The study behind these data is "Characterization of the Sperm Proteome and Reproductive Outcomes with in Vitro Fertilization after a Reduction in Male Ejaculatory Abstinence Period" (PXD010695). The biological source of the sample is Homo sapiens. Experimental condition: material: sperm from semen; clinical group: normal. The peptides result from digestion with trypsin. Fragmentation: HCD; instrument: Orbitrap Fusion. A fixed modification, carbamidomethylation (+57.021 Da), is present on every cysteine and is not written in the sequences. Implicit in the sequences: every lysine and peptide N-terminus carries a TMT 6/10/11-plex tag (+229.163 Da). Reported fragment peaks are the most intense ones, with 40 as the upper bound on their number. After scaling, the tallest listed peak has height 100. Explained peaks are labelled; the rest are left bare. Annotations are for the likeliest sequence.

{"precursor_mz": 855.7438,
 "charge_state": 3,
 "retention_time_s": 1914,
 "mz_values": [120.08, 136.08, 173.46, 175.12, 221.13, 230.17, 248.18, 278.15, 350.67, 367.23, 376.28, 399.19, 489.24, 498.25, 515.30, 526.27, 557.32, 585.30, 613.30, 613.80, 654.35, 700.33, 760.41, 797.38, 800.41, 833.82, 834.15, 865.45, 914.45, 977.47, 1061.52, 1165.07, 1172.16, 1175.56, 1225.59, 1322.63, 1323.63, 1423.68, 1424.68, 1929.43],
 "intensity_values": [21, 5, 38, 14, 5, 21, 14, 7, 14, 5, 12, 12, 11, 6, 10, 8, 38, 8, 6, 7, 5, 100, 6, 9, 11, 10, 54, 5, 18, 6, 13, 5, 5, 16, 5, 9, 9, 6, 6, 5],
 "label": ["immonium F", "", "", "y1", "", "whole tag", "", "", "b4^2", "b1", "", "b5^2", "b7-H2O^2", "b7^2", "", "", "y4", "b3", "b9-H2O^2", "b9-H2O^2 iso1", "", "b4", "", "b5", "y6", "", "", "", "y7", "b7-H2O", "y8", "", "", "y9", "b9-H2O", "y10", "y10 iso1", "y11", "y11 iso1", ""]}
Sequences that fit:
* HSMDPPTFTFNFNNEPWVR [99%]
Modifications: only the fixed ones | Formula: C115[13C]4H166N29[15N]O32S | Monoisotopic mass: 2564.2110 Da | Bonds covered: 13 of 18 | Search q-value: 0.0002 | Protein: DNA dC->dU-editing enzyme APOBEC-3G (APOBEC3G, Q9HC16) | Protein positions: 195-213 | Taxon: Homo sapiens | Measured neutral mass: 2564.210 Da